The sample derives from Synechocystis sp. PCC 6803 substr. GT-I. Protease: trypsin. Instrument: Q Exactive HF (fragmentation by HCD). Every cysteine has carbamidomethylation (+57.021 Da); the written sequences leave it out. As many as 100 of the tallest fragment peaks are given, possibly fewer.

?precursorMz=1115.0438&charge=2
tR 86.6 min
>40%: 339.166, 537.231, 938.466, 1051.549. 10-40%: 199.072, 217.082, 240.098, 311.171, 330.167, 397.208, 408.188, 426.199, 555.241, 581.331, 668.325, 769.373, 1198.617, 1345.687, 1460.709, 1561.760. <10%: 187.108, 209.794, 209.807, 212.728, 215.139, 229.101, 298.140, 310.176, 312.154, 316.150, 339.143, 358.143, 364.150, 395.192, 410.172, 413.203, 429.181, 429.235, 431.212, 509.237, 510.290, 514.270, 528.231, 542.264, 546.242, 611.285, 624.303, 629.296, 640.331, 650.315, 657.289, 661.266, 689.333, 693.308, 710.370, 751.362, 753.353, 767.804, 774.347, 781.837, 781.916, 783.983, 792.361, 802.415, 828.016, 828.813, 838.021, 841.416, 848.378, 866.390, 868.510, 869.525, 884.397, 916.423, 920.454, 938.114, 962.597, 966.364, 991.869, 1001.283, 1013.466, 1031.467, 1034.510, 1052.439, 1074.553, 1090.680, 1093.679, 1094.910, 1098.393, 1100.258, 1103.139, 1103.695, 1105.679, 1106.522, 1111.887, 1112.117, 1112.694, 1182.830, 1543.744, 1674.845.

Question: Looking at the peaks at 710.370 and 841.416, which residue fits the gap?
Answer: Delta = 131.046; match: methionine (M) (residue mass 131.040).

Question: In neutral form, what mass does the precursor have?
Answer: In daltons, 2228.073, from (m/z − 1.00728) × 2.

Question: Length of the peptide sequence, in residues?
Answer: 19 residues long.

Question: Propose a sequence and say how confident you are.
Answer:
1. [Gln->pyro-Glu]-QQVSEITDFFLPMEALSYK [99%]

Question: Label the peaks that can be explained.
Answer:
y2+ 310.176
y3+ 397.208
y4+ 510.290
y5+ 581.331
y6+ 710.370
y7+ 841.416
y8+ 938.466
y9+ 1051.549
y10+ 1198.617
y11+ 1345.687
y12+ 1460.709
y13+ 1561.760
y14+ 1674.845
b2+ 240.098
b3+ 339.166
b4+ 426.199
b5+ 555.241
b6+ 668.325
b7+ 769.373
b8+ 884.397
b9+ 1031.467
y8-H2O+ 920.454
y13-H2O+ 1543.744
b4-H2O+ 408.188
b5-H2O+ 537.231
b6-H2O+ 650.315
b7-H2O+ 751.362
b8-H2O+ 866.390
b9-H2O+ 1013.466
a3+ 311.171
a6+ 640.331
precursor-NH3++ 1106.522
VS internal 187.108
SE-H2O internal 199.072
IT internal 215.139
SE internal 217.082
PM internal 229.101
VSE-H2O internal 298.140
SEI-H2O internal 312.154
VSE internal 316.150
SEI internal 330.167
PME internal 358.143
TDF internal 364.150
DFF internal 410.172
PMEA internal 429.181
VSEI internal 429.235
SEIT internal 431.212
PMEAL internal 542.264
PMEALS internal 629.296

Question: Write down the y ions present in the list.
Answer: y2, y3, y4, y5, y6, y7, y8, y9, y10, y11, y12, y13 and y14.